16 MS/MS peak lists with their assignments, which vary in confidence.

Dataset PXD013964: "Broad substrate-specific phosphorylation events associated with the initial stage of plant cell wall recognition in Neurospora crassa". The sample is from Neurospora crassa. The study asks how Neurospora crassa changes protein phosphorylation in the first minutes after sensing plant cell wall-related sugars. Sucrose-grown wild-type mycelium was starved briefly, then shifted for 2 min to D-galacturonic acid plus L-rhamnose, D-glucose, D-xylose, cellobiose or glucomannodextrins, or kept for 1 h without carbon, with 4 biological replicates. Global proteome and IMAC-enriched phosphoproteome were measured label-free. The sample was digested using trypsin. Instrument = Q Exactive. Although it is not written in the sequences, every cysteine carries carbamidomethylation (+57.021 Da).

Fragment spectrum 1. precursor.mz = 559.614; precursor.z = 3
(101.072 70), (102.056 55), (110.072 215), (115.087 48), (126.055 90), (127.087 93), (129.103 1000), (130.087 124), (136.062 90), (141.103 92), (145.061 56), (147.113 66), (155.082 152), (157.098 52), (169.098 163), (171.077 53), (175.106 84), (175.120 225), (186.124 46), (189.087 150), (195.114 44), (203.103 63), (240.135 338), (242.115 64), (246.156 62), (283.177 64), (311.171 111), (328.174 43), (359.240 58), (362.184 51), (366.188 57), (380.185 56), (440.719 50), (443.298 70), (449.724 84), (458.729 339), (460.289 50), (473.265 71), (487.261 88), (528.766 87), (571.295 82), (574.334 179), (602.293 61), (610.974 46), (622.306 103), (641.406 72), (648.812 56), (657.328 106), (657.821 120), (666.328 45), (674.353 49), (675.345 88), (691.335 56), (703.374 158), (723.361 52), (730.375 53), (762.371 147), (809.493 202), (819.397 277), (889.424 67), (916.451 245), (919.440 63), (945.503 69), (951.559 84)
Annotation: {"imm Q": 101.072, "imm E": 102.056, "y(1)": 175.120, "a(2)": 189.087, "y(2)": 246.156, "y(3)": 359.240, "y(4)": 460.289, "y(9)^2": 473.265, "y(10)-18^2": 528.766, "y(5)": 574.334, "y(11)^2": 602.293, "y(12)-18^2": 657.328, "y(12)-17^2": 657.821, "y(12)^2": 666.328, "y(6)": 703.374, "y(13)^2": 730.375, "y(9)": 945.503}
Best hit: SEKQEEGGKENTLAR at M+1 0.99
Mods: none | Matched intensity: 22%

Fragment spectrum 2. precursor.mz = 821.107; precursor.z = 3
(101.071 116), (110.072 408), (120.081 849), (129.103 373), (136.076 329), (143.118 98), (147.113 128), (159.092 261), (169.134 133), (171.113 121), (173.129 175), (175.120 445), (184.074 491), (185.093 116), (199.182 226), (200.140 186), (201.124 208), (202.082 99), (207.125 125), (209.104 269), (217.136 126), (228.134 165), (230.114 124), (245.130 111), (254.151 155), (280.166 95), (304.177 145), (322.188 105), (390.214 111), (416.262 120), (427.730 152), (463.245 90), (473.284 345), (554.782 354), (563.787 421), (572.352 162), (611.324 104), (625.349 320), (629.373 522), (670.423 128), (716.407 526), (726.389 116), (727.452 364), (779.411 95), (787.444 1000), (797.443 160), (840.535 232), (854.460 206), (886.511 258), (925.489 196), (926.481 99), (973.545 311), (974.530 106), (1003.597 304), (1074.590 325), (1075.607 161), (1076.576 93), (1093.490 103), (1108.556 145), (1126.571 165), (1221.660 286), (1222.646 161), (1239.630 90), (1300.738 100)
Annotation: {"imm H": 110.072, "imm F": 120.081, "int VA-28": 143.118, "int VA": 171.113, "int VT-28": 173.129, "y(1)": 175.120, "int NS-18": 184.074, "int VT": 201.124, "int NS": 202.082, "b(2)": 209.104, "int GGL": 228.134, "int TAG": 230.114, "b(3)-18": 304.177, "b(3)": 322.188, "b(8)-18^2": 390.214, "y(4)": 416.262, "b(9)^2": 427.730, "b(10)^2": 463.245, "y(5)": 473.284, "b(12)-18^2": 554.782, "b(12)^2": 563.787, "y(6)": 572.352, "b(6)": 625.349, "y(7)": 629.373, "y(8)": 716.407, "b(7)": 726.389, "y(9)": 787.444, "b(9)": 854.460, "y(10)": 886.511, "b(10)": 925.489, "y(11)": 973.545, "y(12)": 1074.590, "b(12)-18": 1108.556, "b(12)": 1126.571, "y(13)": 1221.660}
Best hit: HALFGVTAGANSLFTSVASGVGGLAR at M+1 0.99
Mods: none | Matched intensity: 67%

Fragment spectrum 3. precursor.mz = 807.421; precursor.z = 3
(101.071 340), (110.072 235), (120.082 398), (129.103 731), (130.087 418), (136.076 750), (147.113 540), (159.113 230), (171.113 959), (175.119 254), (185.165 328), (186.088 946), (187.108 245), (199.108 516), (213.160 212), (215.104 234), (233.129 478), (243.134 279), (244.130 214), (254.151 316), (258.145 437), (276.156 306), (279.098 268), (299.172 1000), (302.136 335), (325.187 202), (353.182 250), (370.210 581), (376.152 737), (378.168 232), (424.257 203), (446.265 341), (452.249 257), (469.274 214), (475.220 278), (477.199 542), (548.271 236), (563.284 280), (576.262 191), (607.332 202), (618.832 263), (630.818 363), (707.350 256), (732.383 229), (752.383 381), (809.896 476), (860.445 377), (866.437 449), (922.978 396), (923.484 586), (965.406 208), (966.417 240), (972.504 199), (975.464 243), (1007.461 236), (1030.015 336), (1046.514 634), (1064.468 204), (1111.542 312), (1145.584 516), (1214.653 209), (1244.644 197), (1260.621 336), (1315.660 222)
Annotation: {"imm Q": 101.071, "y(1)-18": 129.103, "y(1)-17": 130.087, "y(1)": 147.113, "b(6)-18^2": 370.210, "b(11)^2": 607.332, "y(7)": 707.350, "y(10)": 1007.461, "y(22)^2": 1145.584, "y(14)-18": 1315.660}
Best hit: KREELTQISGAVVNADGSIDTSK at M+2 0.45 / anything else 0.55

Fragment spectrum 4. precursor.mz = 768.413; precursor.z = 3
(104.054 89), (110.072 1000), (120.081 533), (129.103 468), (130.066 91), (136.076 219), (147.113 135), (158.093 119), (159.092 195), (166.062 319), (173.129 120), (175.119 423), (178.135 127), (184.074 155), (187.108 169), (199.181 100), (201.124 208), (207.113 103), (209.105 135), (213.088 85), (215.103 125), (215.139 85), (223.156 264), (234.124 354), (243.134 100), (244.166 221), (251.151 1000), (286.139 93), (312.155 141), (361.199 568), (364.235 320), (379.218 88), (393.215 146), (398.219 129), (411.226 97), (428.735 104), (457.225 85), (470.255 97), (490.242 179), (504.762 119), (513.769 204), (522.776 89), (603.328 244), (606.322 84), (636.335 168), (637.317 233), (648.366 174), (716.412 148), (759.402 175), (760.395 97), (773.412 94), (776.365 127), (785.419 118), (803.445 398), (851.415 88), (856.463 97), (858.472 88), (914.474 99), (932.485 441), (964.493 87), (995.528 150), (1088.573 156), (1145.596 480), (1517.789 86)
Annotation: {"imm H": 110.072, "imm F": 120.081, "y(1)-17": 158.093, "imm W": 159.092, "int SL-28": 173.129, "y(1)": 175.119, "int SL": 201.124, "int HA": 209.105, "int IE-28": 215.139, "a(2)": 223.156, "int IE": 243.134, "b(2)": 251.151, "int GVE": 286.139, "y(2)": 361.199, "b(3)": 364.235, "b(6)^2": 393.215, "int HLF": 398.219, "b(7)^2": 428.735, "b(8)-18^2": 470.255, "y(3)": 490.242, "b(9)-18^2": 513.769, "b(9)^2": 522.776, "y(4)": 603.328, "b(12)^2": 636.335, "b(5)": 648.366, "y(5)": 716.412, "y(14)^2": 759.402, "b(6)": 785.419, "y(6)": 803.445, "b(7)": 856.463, "y(7)-18": 914.474, "y(7)": 932.485, "y(9)": 1088.573, "y(10)": 1145.596, "y(14)": 1517.789}
Best hit: LHLFHHATSLGGVESLIEWR at M+1 0.99
Mods: none | Matched intensity: 67%

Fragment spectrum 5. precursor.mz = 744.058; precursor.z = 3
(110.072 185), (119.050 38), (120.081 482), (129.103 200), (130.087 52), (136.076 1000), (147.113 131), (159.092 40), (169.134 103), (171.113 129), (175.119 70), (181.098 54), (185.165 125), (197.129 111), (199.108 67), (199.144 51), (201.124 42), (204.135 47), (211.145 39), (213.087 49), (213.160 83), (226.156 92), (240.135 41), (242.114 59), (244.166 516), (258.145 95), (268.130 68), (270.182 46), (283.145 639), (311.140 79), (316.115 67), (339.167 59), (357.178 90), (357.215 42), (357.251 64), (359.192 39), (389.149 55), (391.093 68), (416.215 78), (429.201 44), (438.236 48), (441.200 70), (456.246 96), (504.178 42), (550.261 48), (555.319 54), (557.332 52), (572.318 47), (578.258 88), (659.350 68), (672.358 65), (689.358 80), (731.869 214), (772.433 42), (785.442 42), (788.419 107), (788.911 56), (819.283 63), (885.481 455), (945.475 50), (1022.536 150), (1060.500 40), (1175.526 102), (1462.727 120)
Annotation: none
Best hit: no confident match

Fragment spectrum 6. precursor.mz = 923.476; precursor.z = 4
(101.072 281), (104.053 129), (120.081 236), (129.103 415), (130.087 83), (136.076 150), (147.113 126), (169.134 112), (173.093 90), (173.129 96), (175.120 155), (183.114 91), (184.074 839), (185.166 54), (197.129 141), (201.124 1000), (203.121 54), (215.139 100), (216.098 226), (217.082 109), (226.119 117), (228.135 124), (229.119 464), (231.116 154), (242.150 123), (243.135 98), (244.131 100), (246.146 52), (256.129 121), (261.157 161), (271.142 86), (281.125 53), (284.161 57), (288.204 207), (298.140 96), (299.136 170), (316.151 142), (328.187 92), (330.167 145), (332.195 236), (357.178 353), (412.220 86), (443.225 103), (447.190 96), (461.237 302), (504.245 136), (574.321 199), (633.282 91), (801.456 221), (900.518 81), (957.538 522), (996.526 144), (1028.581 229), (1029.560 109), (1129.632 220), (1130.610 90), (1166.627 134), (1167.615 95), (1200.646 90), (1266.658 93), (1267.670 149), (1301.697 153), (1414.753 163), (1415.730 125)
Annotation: {"imm Q": 101.072, "imm M": 104.053, "imm F": 120.081, "y(1)-18": 129.103, "y(1)-17": 130.087, "y(1)": 147.113, "int PV-28": 169.134, "int TA": 173.093, "int PV": 197.129, "a(2)": 201.124, "int VM-28": 203.121, "int IT": 215.139, "int TD": 217.082, "int NL": 228.135, "b(2)": 229.119, "int VM": 231.116, "int IQ": 242.150, "int LE": 243.135, "y(2)-17": 244.131, "y(2)": 261.157, "int GVN": 271.142, "int PVS": 284.161, "int VSE-18": 298.140, "int VSE": 316.151, "int TDL": 330.167, "y(3)": 332.195, "b(3)": 357.178, "y(4)-18": 443.225, "int SEVM": 447.190, "y(4)": 461.237, "b(4)": 504.245, "y(5)": 574.321, "b(5)": 633.282, "y(7)": 801.456, "y(8)": 900.518, "y(9)": 957.538, "y(10)": 1028.581, "y(11)": 1129.632, "y(12)": 1200.646, "y(13)": 1301.697}
Best hit: DIQFETDLDKPVSEVMVTDLITATAGVNLLEANK at M+1 0.90
Mods: none | Matched intensity: 68%

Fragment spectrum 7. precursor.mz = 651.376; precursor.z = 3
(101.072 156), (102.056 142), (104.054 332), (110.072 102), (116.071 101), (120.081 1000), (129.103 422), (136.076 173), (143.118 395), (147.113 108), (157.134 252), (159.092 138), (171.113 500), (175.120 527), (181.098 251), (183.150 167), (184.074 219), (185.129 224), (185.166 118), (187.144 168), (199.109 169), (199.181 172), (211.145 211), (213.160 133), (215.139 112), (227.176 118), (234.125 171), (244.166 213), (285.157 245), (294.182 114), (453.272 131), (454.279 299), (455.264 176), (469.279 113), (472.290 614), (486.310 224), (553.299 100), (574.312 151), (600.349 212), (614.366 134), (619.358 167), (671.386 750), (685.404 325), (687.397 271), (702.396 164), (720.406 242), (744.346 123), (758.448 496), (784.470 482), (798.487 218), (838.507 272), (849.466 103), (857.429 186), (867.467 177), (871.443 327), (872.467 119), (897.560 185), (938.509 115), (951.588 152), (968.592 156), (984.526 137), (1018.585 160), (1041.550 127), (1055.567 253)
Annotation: {"imm Q": 101.072, "imm E": 102.056, "y(1)": 175.120, "y(4)-18": 454.279, "y(4)-17": 455.264, "y(4)": 472.290, "y(5)": 600.349, "y(6)": 671.386, "y(7)": 784.470, "b(7)": 871.443, "y(8)": 897.560, "y(9)": 968.592, "b(8)": 984.526, "b(9)": 1055.567}
Best hit: KIEDEE[Methyl]ILAILAQPLSR 0.20 / KIE[Methyl]DEEILAILAQPLSR 0.20 / KIEDE[Methyl]EILAILAQPLSR 0.20 / KIED[Methyl]EEILAILAQPLSR 0.10 / anything else 0.30
The doubt is over which residue is modified.

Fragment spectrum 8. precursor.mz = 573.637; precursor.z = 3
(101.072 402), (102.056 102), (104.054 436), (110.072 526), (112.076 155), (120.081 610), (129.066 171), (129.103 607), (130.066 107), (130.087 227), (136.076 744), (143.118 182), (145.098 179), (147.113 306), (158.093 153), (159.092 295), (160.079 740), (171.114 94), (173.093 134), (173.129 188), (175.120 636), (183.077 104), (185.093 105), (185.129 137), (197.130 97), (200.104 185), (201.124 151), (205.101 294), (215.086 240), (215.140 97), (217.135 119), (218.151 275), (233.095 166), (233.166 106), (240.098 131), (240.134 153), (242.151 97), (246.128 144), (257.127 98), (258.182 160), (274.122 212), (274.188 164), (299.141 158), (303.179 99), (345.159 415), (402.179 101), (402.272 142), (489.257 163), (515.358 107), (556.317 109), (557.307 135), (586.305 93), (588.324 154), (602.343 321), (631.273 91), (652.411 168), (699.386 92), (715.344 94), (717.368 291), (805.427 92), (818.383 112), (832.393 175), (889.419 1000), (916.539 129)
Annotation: {"imm Q": 101.072, "imm E": 102.056, "imm M": 104.054, "imm H": 110.072, "y(1)-18": 129.103, "y(1)-17": 130.087, "imm Y": 136.076, "y(1)": 147.113, "y(2)-17": 201.124, "a(2)": 205.101, "b(2)-18": 215.086, "y(2)": 218.151, "b(2)": 233.095, "y(5)^2": 258.182, "int TYH": 402.179, "y(4)": 402.272, "y(5)": 515.358, "y(6)": 652.411, "y(12)-17^2": 699.386, "y(8)": 916.539}
Best hit: MTAQQLETYHLAIAK at M+1 0.98
Mods: none | Matched intensity: 37%

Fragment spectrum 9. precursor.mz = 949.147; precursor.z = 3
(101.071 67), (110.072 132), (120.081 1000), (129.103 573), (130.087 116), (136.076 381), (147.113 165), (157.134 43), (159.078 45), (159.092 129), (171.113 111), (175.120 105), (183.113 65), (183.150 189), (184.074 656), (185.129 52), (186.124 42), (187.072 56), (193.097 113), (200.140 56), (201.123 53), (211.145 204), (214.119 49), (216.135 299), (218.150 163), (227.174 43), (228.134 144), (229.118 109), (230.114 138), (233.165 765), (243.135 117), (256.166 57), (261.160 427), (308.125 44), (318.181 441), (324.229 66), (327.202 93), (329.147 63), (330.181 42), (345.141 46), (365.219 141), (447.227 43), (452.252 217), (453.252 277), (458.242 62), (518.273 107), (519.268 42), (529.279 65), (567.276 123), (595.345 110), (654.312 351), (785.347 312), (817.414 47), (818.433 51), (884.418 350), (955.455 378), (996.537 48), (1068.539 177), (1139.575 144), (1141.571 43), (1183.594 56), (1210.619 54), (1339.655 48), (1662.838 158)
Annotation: {"imm F": 120.081, "y(1)-18": 129.103, "y(1)-17": 130.087, "imm Y": 136.076, "y(1)": 147.113, "int AL-28": 157.134, "int SA": 159.078, "int LG": 171.113, "y(3)^2": 183.113, "int PL-28": 183.150, "int AL": 185.129, "int GE": 187.072, "y(2)-18": 200.140, "y(2)-17": 201.123, "int PL": 211.145, "int AAA": 214.119, "int SK": 216.135, "y(2)": 218.150, "int LL": 227.174, "int SAA": 230.114, "a(2)": 233.165, "int LE": 243.135, "int AAL": 256.166, "b(2)": 261.160, "int GYS": 308.125, "b(3)": 318.181, "int PLL": 324.229, "int AALA": 327.202, "int AAGE": 329.147, "int AGES": 345.141, "y(3)": 365.219, "y(4)": 452.252, "y(5)": 567.276, "int PLLEAA": 595.345, "y(6)": 654.312, "y(7)": 785.347, "y(8)": 884.418, "y(9)": 955.455, "y(10)": 1068.539, "y(11)": 1139.575, "y(12)": 1210.619, "y(13)": 1339.655}
Best hit: FLGYSAAAGESKPLLEAALAVMSDSFAK at M+1 0.99
Mods: none | Matched intensity: 77%

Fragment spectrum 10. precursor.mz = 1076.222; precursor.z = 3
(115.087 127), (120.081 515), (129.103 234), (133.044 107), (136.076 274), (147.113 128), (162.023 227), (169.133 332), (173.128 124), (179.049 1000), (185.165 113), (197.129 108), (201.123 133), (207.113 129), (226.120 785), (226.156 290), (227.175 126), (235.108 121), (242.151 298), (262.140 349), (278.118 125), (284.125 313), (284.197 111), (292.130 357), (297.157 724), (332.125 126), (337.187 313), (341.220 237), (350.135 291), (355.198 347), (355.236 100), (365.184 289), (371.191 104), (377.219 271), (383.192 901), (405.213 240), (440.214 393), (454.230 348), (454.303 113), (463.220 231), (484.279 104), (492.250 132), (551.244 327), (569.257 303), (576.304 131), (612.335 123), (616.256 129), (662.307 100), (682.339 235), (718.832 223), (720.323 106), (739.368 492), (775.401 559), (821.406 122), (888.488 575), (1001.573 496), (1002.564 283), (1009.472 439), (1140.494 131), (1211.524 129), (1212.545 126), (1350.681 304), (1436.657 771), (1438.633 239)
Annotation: {"imm F": 120.081, "y(1)-18": 129.103, "imm Y": 136.076, "y(1)": 147.113, "a(2)": 207.113, "b(2)": 235.108, "int AGL": 242.151, "y(2)": 262.140, "int GLI": 284.197, "b(3)": 292.130, "int PQA": 297.157, "int FSD-18": 332.125, "int FSD": 350.135, "int AGLI": 355.236, "int IDAA": 371.191, "a(4)": 377.219, "b(4)": 405.213, "int IFSD": 463.220, "y(4)": 492.250, "int PQAMGM": 616.256, "y(13)^2": 718.832, "b(8)": 775.401, "y(7)": 821.406, "b(9)": 888.488, "b(10)": 1001.573, "y(9)": 1009.472, "b(13)": 1350.681, "y(13)": 1436.657}
Best hit: YAGLIDAAIIFSDILVIPQAMGMTVEMVDK at M+2 0.99
Mods: none | Matched intensity: 46%

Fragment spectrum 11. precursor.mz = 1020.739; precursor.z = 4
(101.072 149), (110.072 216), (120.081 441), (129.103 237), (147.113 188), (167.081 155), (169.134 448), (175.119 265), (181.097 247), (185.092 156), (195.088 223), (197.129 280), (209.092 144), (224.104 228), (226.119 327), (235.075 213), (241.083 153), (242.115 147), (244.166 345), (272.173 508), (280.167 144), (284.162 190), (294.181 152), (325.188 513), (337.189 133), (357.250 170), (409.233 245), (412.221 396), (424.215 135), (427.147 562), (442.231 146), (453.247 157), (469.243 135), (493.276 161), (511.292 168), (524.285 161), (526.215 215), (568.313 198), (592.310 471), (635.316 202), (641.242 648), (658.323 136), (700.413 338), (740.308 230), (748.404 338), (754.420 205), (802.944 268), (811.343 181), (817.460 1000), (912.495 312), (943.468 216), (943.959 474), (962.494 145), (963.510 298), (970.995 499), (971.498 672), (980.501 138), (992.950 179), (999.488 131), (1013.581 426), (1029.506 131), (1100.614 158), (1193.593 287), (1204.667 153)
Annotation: {"imm Q": 101.072, "imm F": 120.081, "y(1)-18": 129.103, "y(1)": 147.113, "int GPS-18": 224.104, "b(2)": 235.075, "int GPS": 242.115, "int SPV": 284.162, "y(2)": 294.181, "int PVQ": 325.188, "int PPAA": 337.189, "y(7)^2": 409.233, "int PSLN": 412.221, "int PQVQ": 453.247, "y(4)": 493.276, "int PSLNV": 511.292, "int PQVQA": 524.285, "y(15)^2": 754.420, "y(16)^2": 802.944, "y(7)": 817.460, "y(9)": 1013.581, "y(10)": 1100.614}
Best hit: SM[Oxidation]SGQS[Phospho]FDDVFGPSLNVPVQSPTPPPAAASPVPQVQAFK at M+2 0.20 / SM[Oxidation]S[Phospho]GQSFDDVFGPSLNVPVQSPTPPPAAASPVPQVQAFK at M+2 0.20 / SM[Oxidation]SGQSFDDVFGPSLNVPVQS[Phospho]PTPPPAAASPVPQVQAFK at M+2 0.10 / anything else 0.50
The doubt is over which residue is modified.

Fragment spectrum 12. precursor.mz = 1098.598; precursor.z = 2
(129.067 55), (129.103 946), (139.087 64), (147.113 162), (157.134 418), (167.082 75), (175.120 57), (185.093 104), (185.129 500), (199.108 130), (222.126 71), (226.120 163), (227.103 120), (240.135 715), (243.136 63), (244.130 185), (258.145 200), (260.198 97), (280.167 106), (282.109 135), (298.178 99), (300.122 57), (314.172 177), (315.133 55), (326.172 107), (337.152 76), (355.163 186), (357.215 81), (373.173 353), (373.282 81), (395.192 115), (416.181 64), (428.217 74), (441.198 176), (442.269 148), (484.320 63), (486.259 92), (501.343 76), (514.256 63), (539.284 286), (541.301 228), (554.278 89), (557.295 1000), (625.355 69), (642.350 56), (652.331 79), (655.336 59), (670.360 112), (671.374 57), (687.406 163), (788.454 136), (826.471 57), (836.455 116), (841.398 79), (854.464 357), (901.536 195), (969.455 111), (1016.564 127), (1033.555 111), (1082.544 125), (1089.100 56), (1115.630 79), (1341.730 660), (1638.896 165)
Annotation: {"y(1)-18": 129.103, "y(1)": 147.113, "a(2)": 157.134, "int PS-18": 167.082, "int PS": 185.093, "b(2)": 185.129, "int PE-28": 199.108, "int PE": 227.103, "int EK-18": 240.135, "int LE": 243.136, "int KD": 244.130, "int EK": 258.145, "y(2)": 260.198, "int PSI-18": 280.167, "int DPS-18": 282.109, "int PSI": 298.178, "int DPS": 300.122, "b(3)": 314.172, "int GEQ": 315.133, "int PEV": 326.172, "int EKD-18": 355.163, "int EKD": 373.173, "y(3)": 373.282, "int TGEQ": 416.181, "int KDPS": 428.217, "int PEVD": 441.198, "b(4)": 442.269, "int LEKD": 486.259, "y(4)": 501.343, "b(5)-18": 539.284, "b(5)": 557.295, "int PEVDLT": 655.336, "y(12)^2": 671.374, "y(6)": 687.406, "y(7)": 788.454, "a(8)": 826.471, "b(8)-18": 836.455, "b(8)": 854.464, "y(8)": 901.536, "y(9)": 1016.564, "precursor-18^2": 1089.100, "y(10)": 1115.630, "y(12)": 1341.730, "y(15)": 1638.896}
Best hit: ALEKDPSIPEVDLTGEQLLK at M+1 0.99
Mods: none | Matched intensity: 83%

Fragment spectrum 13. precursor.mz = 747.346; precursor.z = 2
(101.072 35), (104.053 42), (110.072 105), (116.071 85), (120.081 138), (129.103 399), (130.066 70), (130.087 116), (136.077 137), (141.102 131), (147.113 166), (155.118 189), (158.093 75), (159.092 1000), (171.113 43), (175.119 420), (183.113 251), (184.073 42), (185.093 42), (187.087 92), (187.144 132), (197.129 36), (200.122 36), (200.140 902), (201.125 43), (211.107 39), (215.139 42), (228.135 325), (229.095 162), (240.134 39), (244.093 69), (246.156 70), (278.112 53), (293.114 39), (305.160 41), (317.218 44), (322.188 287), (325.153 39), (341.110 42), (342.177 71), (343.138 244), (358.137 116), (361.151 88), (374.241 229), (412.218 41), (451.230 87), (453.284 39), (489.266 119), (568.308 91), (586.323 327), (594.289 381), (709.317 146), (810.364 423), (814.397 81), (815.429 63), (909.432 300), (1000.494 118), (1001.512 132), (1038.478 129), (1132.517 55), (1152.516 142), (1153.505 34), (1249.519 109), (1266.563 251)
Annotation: {"imm F": 120.081, "y(1)-17": 158.093, "y(1)": 175.119, "int VT-18": 183.113, "a(2)": 200.140, "int VT": 201.125, "b(2)-17": 211.107, "b(2)": 228.135, "int NN": 229.095, "int NE": 244.093, "y(2)-17": 305.160, "y(2)": 322.188, "b(3)-17": 325.153, "b(3)": 342.177, "int NNE": 358.137, "y(3)": 451.230, "y(4)": 594.289, "y(5)": 709.317, "y(6)": 810.364, "y(7)": 909.432, "y(8)": 1038.478, "y(9)": 1152.516, "y(10)": 1266.563}
Best hit: NINNEVTDE[Methyl]EFR 0.85 / anything else 0.15
Mods: methylation on E9 | Matched intensity: 49%

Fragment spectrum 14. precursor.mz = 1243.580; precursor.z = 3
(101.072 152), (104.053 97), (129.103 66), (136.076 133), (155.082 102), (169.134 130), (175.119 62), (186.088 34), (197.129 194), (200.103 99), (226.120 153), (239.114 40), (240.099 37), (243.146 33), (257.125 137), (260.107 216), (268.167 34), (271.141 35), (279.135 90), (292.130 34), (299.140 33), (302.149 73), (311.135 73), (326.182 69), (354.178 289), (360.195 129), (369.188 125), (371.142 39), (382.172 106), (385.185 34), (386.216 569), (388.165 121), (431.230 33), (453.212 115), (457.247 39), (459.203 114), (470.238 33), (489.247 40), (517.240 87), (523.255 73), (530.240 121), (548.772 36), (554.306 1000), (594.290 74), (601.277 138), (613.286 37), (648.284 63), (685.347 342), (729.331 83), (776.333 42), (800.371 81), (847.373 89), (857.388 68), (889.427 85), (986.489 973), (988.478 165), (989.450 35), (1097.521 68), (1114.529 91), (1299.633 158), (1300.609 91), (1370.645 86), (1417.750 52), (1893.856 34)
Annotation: {"imm Q": 101.072, "imm M": 104.053, "imm Y": 136.076, "int PG": 155.082, "int PV-28": 169.134, "y(1)": 175.119, "int GQ": 186.088, "int PV": 197.129, "int QA": 200.103, "int PQ": 226.120, "int QQ": 257.125, "b(2)": 260.107, "int APV": 268.167, "int QAA": 271.141, "int QY": 292.130, "int PGF": 302.149, "int PQQ": 354.178, "int PVY": 360.195, "y(4)-17": 369.188, "b(3)-17": 371.142, "int AGQQ": 385.185, "y(4)": 386.216, "b(3)": 388.165, "int APVY": 431.230, "y(5)": 457.247, "b(4)": 459.203, "int PQQY": 517.240, "int PVYY": 523.255, "b(5)": 530.240, "y(6)": 554.306, "int PVYYA": 594.290, "b(6)": 601.277, "y(12)-17^2": 613.286, "int PQQYM": 648.284, "y(7)": 685.347, "b(7)": 729.331, "b(8)": 800.371, "b(9)": 857.388, "y(9)": 889.427, "y(10)": 986.489, "y(11)-17": 1097.521, "y(13)": 1299.633}
Best hit: MQQAAAQAGMPQQYMQAPVYYAGQQPGFMPAPGGR at M+2 0.90
Mods: none | Matched intensity: 82%

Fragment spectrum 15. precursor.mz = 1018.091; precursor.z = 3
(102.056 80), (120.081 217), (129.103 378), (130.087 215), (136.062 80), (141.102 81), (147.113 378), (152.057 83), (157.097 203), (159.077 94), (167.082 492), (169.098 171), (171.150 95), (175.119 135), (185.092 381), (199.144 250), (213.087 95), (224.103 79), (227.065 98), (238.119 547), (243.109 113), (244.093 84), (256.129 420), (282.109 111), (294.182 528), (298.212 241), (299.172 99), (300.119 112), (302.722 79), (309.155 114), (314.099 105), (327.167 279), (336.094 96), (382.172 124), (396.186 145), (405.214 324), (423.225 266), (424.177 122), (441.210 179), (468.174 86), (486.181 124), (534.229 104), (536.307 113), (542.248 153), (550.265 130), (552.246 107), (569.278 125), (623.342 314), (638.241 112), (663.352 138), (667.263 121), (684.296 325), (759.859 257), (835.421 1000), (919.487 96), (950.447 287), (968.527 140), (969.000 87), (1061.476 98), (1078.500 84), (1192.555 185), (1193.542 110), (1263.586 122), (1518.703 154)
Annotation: {"a(1)": 102.056, "imm F": 120.081, "y(1)-18": 129.103, "y(1)-17": 130.087, "int PA-28": 141.102, "y(1)": 147.113, "int PS-28": 157.097, "int SA": 159.077, "int PS-18": 167.082, "int PA": 169.098, "int PS": 185.092, "int DP": 213.087, "b(2)-18": 227.065, "int PSA-18": 238.119, "int NQ": 243.109, "int QD": 244.093, "int PSA": 256.129, "int PDS-18": 282.109, "y(2)": 294.182, "int PDS": 300.119, "b(3)-18": 314.099, "int PSAA": 327.167, "int AS[Phospho]P": 336.094, "y(3)-18": 405.214, "y(3)": 423.225, "int PSAAN": 441.210, "b(5)-18": 486.181, "y(4)": 536.307, "int PDSIE": 542.248, "y(5)": 623.342, "y(14)^2": 759.859, "y(7)": 835.421, "y(8)": 950.447, "y(9)-17": 1061.476, "y(9)": 1078.500, "y(10)": 1192.555, "y(11)": 1263.586, "y(14)": 1518.703}
Best hit: EDSATTS[Phospho]PGSAS[Phospho]PALPSAANQDPDSIEFK at M+2 0.30 / EDS[Phospho]ATTSPGSAS[Phospho]PALPSAANQDPDSIEFK at M+2 0.15 / EDSAT[Phospho]TSPGSAS[Phospho]PALPSAANQDPDSIEFK at M+2 0.10 / EDS[Phospho]ATTS[Phospho]PGSASPALPSAANQDPDSIEFK at M+2 0.10 / anything else 0.35
The doubt is over which residue is modified.

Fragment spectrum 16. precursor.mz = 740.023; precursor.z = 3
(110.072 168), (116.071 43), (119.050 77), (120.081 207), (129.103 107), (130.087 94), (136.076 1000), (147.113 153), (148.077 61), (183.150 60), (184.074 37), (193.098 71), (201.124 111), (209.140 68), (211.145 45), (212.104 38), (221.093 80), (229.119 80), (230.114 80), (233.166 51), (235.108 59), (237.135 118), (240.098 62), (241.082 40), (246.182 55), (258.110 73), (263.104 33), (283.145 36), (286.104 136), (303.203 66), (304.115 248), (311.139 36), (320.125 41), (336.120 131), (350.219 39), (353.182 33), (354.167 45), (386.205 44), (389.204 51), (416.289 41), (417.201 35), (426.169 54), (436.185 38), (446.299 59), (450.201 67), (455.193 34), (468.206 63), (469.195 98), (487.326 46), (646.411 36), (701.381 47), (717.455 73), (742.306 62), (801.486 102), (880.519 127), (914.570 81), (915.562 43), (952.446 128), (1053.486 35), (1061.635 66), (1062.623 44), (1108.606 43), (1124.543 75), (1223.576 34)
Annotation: {"imm H": 110.072, "imm F": 120.081, "y(1)-18": 129.103, "y(1)-17": 130.087, "imm Y": 136.076, "y(1)": 147.113, "int PL-28": 183.150, "a(2)": 193.098, "int VH-28": 209.140, "int PL": 211.145, "b(2)": 221.093, "int DF-28": 235.108, "int VH": 237.135, "int DF": 263.104, "int FY-28": 283.145, "int FY": 311.139, "int GDF": 320.125, "b(3)": 336.120, "int LVH": 350.219, "int DFY": 426.169, "y(3)": 450.201, "y(7)-17^2": 468.206, "y(5)": 742.306, "y(7)": 952.446, "y(8)": 1053.486, "y(9)": 1124.543}
Best hit: YGDFYLVHVATPLEYCE[Methyl]K 0.60 / YGDFYLVHVATPLE[Methyl]YCEK 0.30
The doubt is over which residue is modified.